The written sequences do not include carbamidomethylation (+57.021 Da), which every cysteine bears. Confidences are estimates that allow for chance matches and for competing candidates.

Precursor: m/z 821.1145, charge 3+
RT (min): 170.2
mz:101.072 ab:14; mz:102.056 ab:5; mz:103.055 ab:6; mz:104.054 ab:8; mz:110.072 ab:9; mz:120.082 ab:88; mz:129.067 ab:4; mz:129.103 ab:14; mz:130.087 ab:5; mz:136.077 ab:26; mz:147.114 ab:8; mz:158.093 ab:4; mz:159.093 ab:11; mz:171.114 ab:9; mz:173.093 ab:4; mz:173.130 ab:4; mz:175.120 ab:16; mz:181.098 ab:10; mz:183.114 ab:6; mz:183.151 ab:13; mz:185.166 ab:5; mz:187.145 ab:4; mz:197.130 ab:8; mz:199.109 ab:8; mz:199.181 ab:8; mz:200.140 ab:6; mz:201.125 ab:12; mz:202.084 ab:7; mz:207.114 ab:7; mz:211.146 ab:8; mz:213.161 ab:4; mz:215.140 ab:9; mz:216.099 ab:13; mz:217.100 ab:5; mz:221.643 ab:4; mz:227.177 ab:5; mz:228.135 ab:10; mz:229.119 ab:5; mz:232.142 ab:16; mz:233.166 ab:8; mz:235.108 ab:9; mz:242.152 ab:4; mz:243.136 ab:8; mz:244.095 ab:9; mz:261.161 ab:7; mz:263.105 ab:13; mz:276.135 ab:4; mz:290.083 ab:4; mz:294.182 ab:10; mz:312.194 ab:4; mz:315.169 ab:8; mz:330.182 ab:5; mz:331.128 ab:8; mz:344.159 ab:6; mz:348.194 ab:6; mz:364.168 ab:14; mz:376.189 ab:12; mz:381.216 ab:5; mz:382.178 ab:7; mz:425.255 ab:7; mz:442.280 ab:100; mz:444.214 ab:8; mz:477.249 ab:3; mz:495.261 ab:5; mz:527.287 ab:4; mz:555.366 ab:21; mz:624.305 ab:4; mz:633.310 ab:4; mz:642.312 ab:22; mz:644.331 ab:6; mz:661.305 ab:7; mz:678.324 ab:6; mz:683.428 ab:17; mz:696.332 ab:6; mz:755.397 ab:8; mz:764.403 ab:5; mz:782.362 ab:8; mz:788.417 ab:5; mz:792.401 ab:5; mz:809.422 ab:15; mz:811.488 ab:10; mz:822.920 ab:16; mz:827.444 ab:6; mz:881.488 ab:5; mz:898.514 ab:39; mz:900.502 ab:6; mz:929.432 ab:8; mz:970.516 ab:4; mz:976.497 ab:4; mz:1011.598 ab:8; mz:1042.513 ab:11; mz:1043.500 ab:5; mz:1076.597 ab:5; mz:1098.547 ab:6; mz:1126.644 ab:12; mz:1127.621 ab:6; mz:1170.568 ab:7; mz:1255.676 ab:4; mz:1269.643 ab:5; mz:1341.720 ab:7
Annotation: 175.120 = y1, 232.142 = y2, 442.280 = y4, 221.643 = y4²⁺, 555.366 = y5, 683.428 = y6, 811.488 = y7, 898.514 = y8, 1011.598 = y9, 1126.644 = y10, 1341.720 = y12, 235.108 = b2, 382.178 = b3, 495.261 = b4, 696.332 = b6, 809.422 = b7, 158.093 = y1-NH3, 425.255 = y4-NH3, 881.488 = y8-NH3, 217.100 = b2-H2O, 364.168 = b3-H2O, 477.249 = b4-H2O, 678.324 = b6-H2O, 792.401 = b7-NH3, 207.114 = a2, 171.114 = IG internal, 173.130 = LS-CO internal, 181.098 = PT-H2O internal, 183.114 = LS-H2O internal, 183.151 = IP-CO internal, 187.145 = TL-CO internal, 197.130 = TL-H2O internal, 199.109 = PT internal, 200.140 = NI-CO internal, 201.125 = LS internal, 202.084 = SN internal, 211.146 = IP internal, 215.140 = TL internal, 216.099 = SQ internal, 228.135 = NI internal, 229.119 = DI internal, 233.166 = FL-CO internal, 242.152 = QI internal, 244.095 = QD internal, 261.161 = FL internal, 294.182 = IPT-H2O internal, 312.194 = IPT internal, 315.169 = LSN internal, 330.182 = SFL-H2O internal, 331.128 = SQD internal, 344.159 = SQQ internal, 348.194 = SFL internal, 444.214 = LSQD internal, 527.287 = PTLSQ internal, 642.312 = PTLSQD internal, 101.072 = immonium Q, 120.082 = immonium F
Possible identities:
  FSFLSNIPTLSQDISQQIPIGR (confidence 0.99)
Bonds covered: 15 of 21 | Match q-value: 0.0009 | Neutral mass: 2460.322 Da | Residues whose order the peaks leave open: F1-S2, S5-N6, P8-L10, S11-Q12, P19-I20

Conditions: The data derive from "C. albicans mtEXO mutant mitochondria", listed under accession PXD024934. The biological source of the sample is Candida albicans. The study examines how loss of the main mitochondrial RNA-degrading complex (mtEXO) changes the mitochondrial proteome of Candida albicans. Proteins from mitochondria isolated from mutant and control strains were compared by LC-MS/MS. Experimental condition: material: isolated mitochondria; extract: FASP trypsin digest. The peptides come from proteins digested with trypsin. Spectra were acquired by HCD fragmentation; the instrument was LTQ Orbitrap Elite.